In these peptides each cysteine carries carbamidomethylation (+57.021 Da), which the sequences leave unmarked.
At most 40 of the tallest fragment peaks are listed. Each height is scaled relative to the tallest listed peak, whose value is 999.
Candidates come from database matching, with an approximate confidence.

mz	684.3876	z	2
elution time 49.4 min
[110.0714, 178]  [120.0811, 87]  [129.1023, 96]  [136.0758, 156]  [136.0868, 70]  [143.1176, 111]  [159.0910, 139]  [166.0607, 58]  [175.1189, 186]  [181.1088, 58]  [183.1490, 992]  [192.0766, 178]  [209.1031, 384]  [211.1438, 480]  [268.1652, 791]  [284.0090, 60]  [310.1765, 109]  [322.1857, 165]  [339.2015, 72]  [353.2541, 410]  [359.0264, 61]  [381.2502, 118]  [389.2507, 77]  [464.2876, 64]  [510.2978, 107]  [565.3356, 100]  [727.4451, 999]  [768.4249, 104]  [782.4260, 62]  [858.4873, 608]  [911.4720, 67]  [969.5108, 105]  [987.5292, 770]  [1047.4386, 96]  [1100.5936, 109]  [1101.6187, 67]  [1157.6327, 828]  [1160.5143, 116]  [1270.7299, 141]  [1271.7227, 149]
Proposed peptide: PLGIEMPLQTLR
Certainty: 99%
PTMs: none
Intensity explained: 71%
From protein: Peroxisomal sarcosine oxidase (PIPOX, Q9P0Z9)
Residues: 212-223
Fragment ions: 175.1189 [y1], 389.2507 [y3], 727.4451 [y6], 858.4873 [y7], 987.5292 [y8], 1157.6327 [y10], 1270.7299 [y11], 211.1438 [b2], 268.1652 [b3], 381.2502 [b4], 969.5108 [y8-H2O], 183.1490 [a2], 353.2541 [a4], 339.2015 [int. PLQ], 1271.7227 [y11 isotope]

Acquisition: Sample organism: Homo sapiens. Digestion enzyme: trypsin. Fragment ions were generated by HCD.